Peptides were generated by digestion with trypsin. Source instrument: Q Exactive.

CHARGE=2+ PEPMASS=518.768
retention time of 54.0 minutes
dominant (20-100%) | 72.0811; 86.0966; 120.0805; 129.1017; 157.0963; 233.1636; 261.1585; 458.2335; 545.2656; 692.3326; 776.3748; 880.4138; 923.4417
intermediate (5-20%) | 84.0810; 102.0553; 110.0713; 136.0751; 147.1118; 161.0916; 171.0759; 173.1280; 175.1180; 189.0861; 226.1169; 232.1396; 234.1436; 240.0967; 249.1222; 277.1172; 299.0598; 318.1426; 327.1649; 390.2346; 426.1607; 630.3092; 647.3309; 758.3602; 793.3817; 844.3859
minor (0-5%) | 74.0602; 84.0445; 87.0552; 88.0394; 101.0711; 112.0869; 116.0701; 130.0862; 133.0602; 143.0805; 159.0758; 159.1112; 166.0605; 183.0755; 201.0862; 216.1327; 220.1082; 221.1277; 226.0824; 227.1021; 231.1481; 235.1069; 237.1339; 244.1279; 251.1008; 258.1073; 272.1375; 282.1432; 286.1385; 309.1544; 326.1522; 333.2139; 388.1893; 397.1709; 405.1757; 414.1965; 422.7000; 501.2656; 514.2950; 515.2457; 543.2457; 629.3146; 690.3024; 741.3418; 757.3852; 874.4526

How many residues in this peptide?
A total of 9 residues.

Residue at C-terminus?
K, that is, lysine.

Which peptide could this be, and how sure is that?
LFEQEGVSK
Reliability: 99%
Could also be: none in contention

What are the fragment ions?
  72.0811 V immonium
  84.0445 E-H2O immonium
  84.0810 K-NH3 immonium
  86.0966 L/I immonium
  101.0711 Q immonium
  102.0553 E immonium
  120.0805 F immonium
  129.1017 y1-H2O
  130.0862 y1-NH3
  147.1118 y1
  157.0963 internal-GV
  216.1327 y2-H2O
  226.1169 internal-GVS-H2O
  233.1636 a2
  234.1436 y2
  240.0967 internal-EQ-H2O
  244.1279 internal-GVS
  249.1222 internal-FE-CO
  258.1073 internal-EQ
  261.1585 b2
  277.1172 internal-FE
  286.1385 internal-EGV
  333.2139 y3
  390.2346 y4
  405.1757 internal-FEQ
  414.1965 internal-QEGV
  501.2656 y5-H2O
  630.3092 y6-NH3
  647.3309 y6
  758.3602 y7-H2O
  776.3748 y7
  923.4417 y8

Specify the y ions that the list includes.
y1, y2, y3, y4, y6, y7 and y8.

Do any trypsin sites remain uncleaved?
None.

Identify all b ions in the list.
b2.